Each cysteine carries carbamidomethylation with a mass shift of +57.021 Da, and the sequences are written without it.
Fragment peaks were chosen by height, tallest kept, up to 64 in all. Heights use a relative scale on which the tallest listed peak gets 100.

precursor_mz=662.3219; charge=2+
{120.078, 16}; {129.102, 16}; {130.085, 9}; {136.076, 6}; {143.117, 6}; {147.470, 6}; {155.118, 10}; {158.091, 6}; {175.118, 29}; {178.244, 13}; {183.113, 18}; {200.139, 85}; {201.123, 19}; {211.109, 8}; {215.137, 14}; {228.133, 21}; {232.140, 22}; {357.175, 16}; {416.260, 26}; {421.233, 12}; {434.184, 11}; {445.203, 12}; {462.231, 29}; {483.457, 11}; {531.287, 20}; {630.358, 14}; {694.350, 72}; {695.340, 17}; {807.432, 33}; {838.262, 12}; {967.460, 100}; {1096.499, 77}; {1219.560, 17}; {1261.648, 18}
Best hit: NLECIYDQLR
P(correct): 99%
Also possible: n/a
Monoisotopic mass: 1322.6289 Da; Precursor error: +0.3 ppm; Specificity: one end was not made by the enzyme
Fragment assignments:
y7 967.460
a2 200.139
y8 1096.499
y5 694.350
y6 807.432
y1 175.118
y3 416.260
b2 228.133
y4 531.287
b3 357.175
b2-NH3 211.109
y1-NH3 158.091
imm. Y 136.076

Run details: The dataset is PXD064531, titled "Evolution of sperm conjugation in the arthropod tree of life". The sample: organism: Lepyronia quadrangularis; material: spermatostyles (pooled from several males); extract: SDS-PAGE gel slice, in-gel tryptic digest; fraction: gel slice 1. The proteins underwent trypsin digestion. Analysis was carried out on Orbitrap Fusion Lumos.